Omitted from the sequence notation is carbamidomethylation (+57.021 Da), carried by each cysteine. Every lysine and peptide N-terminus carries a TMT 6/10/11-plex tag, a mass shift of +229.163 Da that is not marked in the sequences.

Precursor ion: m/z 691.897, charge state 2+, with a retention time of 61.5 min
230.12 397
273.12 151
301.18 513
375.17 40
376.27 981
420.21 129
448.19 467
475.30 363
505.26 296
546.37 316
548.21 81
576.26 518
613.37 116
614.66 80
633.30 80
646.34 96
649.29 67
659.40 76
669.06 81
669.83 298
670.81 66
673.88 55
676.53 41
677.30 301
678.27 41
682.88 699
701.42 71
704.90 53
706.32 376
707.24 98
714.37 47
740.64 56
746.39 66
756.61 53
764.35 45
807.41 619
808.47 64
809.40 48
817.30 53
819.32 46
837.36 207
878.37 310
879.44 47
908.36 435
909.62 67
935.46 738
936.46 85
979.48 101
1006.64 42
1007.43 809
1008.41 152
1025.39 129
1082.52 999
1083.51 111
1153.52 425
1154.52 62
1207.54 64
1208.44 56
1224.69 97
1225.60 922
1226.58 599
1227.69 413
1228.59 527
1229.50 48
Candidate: AFGATCAVK
P(correct): 0.99
Mods: only the fixed ones; Formula: C56[13C]8H105N13[15N]2O16S; Explained intensity: 65%; Bond coverage: 8 of 8; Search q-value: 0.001; Taxon: Homo sapiens; Neutral mass: 1381.779 Da
Ions assigned: 273.12 (a1); 301.18 (b1); 376.27 (y1); 420.21 (a2); 448.19 (b2); 475.30 (y2); 505.26 (b3); 546.37 (y3); 576.26 (b4); 649.29 (a5); 659.40 (b5-H2O); 677.30 (b5); 678.27 (b5 M+1); 682.88 (p-H2O²⁺); 706.32 (y4); 707.24 (y4 M+1); 807.41 (y5); 808.47 (y5 M+1); 819.32 (b6-H2O); 837.36 (b6); 878.37 (y6); 879.44 (y6 M+1); 908.36 (b7); 935.46 (y7); 936.46 (y7 M+1); 979.48 (a8); 1007.43 (b8); 1008.41 (b8 M+1); 1082.52 (y8); 1083.51 (y8 M+1)

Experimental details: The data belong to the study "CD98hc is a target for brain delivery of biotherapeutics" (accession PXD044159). Taxonomy: Homo sapiens. The proteins had been digested by trypsin. Peptides were fragmented with CID and the spectra were recorded on Orbitrap Fusion. Fragments were measured at unit resolution, so match them within 0.5 m/z.